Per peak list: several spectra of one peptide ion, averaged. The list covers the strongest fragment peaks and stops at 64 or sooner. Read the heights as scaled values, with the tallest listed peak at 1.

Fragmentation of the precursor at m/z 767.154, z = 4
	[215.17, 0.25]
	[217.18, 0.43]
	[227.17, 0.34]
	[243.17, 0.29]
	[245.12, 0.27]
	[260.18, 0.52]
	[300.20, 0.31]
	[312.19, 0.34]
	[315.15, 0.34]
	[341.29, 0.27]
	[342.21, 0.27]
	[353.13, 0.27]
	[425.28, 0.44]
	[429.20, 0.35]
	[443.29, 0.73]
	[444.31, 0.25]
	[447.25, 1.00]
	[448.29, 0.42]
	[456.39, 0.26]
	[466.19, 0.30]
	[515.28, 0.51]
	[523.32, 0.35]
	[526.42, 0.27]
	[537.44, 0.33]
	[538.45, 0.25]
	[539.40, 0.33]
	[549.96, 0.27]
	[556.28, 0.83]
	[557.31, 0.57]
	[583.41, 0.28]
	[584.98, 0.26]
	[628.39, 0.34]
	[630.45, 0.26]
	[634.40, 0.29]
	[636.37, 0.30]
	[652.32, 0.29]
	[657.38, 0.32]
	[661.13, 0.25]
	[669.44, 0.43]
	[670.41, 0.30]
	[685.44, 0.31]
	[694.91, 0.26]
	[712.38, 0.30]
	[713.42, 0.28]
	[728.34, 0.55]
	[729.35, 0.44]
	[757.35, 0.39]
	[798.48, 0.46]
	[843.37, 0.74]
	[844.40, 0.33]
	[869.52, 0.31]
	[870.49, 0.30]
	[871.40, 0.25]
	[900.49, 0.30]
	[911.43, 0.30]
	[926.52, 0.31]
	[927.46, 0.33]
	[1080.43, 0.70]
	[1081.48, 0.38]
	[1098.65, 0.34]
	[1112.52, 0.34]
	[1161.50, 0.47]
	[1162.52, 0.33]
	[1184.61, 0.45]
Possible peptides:
1. IIDTLIEAGADALELGIPFSDPLADGPTIQ (probable, 90%)
Chemical formula: C138H221N31O47; Monoisotopic mass: 3064.5856 Da; Share of listed intensity explained: 26%; Backbone bonds with an ion: 11 of 29
Explained peaks: b2 (227.17), y2-17 (243.17), y2 (260.18), b4-18 (425.28), b4 (443.29), b4 iso1 (444.31), y5 (515.28), b5 (556.28), y6 (630.45), b6 (669.44), b7 or b16^2+ (798.48), b8 (869.52), y9 (911.43), b9 (926.52), b11 (1112.52)

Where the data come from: The material is from Escherichia coli. MS/MS fragmentation: HCD. MS2 resolution: low (0.5 m/z tolerance).